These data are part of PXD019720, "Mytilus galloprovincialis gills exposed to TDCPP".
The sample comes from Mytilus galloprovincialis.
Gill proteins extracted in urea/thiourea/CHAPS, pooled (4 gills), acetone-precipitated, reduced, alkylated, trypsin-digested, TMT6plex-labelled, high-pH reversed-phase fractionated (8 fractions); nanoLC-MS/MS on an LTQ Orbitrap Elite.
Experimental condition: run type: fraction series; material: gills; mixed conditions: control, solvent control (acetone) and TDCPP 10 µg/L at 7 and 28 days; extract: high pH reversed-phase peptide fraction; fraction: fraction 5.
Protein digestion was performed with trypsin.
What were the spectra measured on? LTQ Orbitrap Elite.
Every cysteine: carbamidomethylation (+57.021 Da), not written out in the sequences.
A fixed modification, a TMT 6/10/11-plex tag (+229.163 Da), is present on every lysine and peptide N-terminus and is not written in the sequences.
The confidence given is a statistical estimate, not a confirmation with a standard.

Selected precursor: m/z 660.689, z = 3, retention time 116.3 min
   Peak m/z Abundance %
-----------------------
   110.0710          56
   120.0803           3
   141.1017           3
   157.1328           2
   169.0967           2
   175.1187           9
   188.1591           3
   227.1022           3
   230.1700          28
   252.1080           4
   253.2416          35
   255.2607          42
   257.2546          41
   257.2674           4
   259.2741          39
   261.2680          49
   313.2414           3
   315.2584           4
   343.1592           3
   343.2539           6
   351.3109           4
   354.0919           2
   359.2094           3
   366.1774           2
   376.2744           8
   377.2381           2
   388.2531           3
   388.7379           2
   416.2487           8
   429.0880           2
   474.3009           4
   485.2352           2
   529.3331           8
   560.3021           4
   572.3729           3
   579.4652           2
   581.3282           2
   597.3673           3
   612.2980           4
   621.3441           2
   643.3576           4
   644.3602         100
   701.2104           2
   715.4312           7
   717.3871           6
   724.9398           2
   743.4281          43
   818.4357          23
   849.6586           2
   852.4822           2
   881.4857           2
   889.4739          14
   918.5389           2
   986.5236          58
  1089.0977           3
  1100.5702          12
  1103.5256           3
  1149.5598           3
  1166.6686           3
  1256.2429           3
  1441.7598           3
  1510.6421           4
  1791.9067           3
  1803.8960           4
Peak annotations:
* 110.07 = imm(H)
* 141.10 = PA-CO internal
* 169.10 = PA internal
* 175.12 = y1
* 230.17 = cleaved tag
* 252.11 = HN internal
* 343.16 = NEV internal
* 388.25 = a1
* 416.25 = b1
* 474.30 = y4
* 529.33 = b2
* 612.30 = PATNEV internal
* 644.36 = b3
* 715.43 = a4
* 717.39 = y6
* 743.43 = b4
* 818.44 = y7
* 889.47 = y8
* 986.52 = y9
* 1100.57 = y10
Plausible peptides:
1. WIDVHNPATNEVVTR (0.99)
Formula: C85[13C]4H139N24[15N]O26
Share of listed intensity explained: 55%
Bonds covered: 11 of 14
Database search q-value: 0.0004
Protein's organism: Mytilus galloprovincialis
Stretches of unproven order: N10-E11, V12-T14